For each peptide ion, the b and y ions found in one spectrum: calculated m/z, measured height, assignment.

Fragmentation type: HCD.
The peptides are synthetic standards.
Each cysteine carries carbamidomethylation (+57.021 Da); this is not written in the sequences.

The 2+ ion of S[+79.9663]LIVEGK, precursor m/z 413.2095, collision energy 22
147.113	90	y1
204.134	150	y2
273.168	200	y5++
281.090	50	b2
329.710	20	y6++
333.177	160	y3
394.174	90	b3
432.245	829	y4
545.329	999	y5
658.413	170	y6

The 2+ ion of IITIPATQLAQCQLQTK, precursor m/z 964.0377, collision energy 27
147.113	20	y1
227.175	240	b2
248.160	70	y2
328.223	649	b3
376.219	50	y3
441.307	80	b4
489.303	40	y4
617.362	30	y5
659.843	20	y11++
743.888	669	y13++
777.392	80	y6
800.430	100	y14++
850.954	10	y15++
905.451	90	y7
976.488	170	y8
1089.572	110	y9
1217.631	70	y10
1318.678	70	y11
1389.715	40	y12
1486.768	999	y13
1599.852	20	y14
1700.900	30	y15

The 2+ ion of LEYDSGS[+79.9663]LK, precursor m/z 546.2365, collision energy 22
147.113	20	y1
243.134	719	b2
260.197	20	y2
406.197	40	b3
425.173	50	y7++
484.217	20	y4
489.694	40	y8++
521.224	30	b4
571.249	80	y5
608.256	10	b5
686.276	160	y6
849.339	999	y7
978.382	150	y8

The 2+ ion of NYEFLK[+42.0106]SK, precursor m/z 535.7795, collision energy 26
147.113	20	y1
234.145	100	y2
278.114	390	b2
332.705	10	y5++
404.250	210	y3
407.156	220	b3
478.758	100	y7++
517.334	230	y4
554.225	30	b4
664.403	629	y5
667.309	10	b5
793.445	999	y6
956.509	50	y7

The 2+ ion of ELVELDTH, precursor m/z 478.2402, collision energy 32
156.077	999	y1
243.134	400	b2
257.124	809	y2
342.202	50	b3
357.177	40	y6++
372.151	460	y3
485.235	629	y4
614.278	799	y5
713.346	470	y6
826.430	30	y7